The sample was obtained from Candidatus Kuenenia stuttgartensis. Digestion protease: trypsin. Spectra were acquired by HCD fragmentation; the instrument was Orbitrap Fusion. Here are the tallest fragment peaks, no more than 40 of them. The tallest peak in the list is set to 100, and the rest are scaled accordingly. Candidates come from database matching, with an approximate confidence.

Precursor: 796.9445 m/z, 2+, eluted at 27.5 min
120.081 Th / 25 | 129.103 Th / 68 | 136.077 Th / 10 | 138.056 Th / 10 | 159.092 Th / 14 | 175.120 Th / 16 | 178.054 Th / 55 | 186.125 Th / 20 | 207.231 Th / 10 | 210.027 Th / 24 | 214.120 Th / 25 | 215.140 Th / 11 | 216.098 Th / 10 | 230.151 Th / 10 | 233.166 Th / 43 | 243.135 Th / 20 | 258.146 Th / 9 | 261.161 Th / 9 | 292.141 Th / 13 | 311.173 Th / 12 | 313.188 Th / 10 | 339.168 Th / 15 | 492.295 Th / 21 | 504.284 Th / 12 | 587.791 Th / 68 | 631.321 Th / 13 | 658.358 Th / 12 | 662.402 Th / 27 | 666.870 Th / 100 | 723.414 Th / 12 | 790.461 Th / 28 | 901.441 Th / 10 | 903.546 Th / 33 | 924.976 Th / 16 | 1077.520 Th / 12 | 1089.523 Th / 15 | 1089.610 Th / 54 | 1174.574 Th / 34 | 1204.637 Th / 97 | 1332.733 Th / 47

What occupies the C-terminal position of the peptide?
Arginine, i.e. R.

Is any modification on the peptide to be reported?
No, there is none to report.

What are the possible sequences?
FIKDGELQGIGFIR
ID confidence: near certain

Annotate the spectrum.
175.120 [y1 +R]; 492.295 [y4 +GFI]; 662.402 [y6 +GI]; 790.461 [y7 +Q]; 903.546 [y8 +L]; 1089.610 [y10 +GE]; 1204.637 [y11 +D]; 1332.733 [y12 +K]; 666.870 [y12^2+]; 723.414 [y13^2+ +I]; 261.161 [b2 +FI]; 504.284 [b4 +KD]; 658.358 [y12-NH3^2+]; 233.166 [a2]; 215.140 [int. EL-CO]; 243.135 [int. EL]; 120.081 [imm F]

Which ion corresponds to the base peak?
The identity of the m/z 666.870 peak is y12^2+: the last 12 residues (KDGELQGIGFIR), charge 2+.

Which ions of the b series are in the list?
b2 and b4.